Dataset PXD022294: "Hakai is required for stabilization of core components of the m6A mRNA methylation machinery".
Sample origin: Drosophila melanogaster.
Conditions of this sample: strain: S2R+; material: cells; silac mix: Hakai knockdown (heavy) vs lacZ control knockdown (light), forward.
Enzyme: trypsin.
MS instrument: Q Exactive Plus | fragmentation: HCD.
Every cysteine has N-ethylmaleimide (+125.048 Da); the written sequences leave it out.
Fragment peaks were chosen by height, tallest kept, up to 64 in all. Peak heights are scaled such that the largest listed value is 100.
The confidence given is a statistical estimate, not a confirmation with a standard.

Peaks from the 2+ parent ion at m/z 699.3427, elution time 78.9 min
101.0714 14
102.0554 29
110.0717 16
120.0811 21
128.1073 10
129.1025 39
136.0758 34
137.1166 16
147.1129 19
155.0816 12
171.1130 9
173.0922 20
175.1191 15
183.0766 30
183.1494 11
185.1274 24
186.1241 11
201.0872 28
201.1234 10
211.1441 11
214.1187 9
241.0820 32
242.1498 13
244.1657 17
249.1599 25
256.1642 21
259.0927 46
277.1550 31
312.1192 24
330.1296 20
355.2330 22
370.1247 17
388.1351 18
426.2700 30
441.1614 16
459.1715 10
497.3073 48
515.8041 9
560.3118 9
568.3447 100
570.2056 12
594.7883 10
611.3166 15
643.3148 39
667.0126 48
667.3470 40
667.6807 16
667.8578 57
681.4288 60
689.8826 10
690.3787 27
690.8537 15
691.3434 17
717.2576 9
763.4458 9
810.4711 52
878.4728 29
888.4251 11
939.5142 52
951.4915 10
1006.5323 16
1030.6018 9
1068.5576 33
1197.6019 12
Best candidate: EAEEEEIAAAVAR(+10.01)
Confidence: 0.99
Modified residues: a heavy SILAC label on R13
Molecular formula: C51[13C]6H94N12[15N]4O24
Calculated monoisotopic mass: 1396.6710 Da
Matched intensity: 53%
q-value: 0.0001
Species: Drosophila melanogaster
Order not fixed by the main ion series: E1-A2
Peak identities: 185.1274 (y1+), 256.1642 (y2+), 355.2330 (y3+), 426.2700 (y4+), 497.3073 (y5+), 568.3447 (y6+), 681.4288 (y7+), 810.4711 (y8+), 939.5142 (y9+), 1068.5576 (y10+), 1197.6019 (y11+), 201.0872 (b2+), 330.1296 (b3+), 459.1715 (b4+), 717.2576 (b6+), 183.0766 (b2-H2O+), 312.1192 (b3-H2O+), 441.1614 (b4-H2O+), 570.2056 (b5-H2O+), 102.0554 (a1+), 173.0922 (a2+), 171.1130 (internal AV), 214.1187 (internal AAA), 241.0820 (internal EE-H2O), 242.1498 (internal AAV), 259.0927 (internal EE), 370.1247 (internal EEE-H2O), 388.1351 (internal EEE)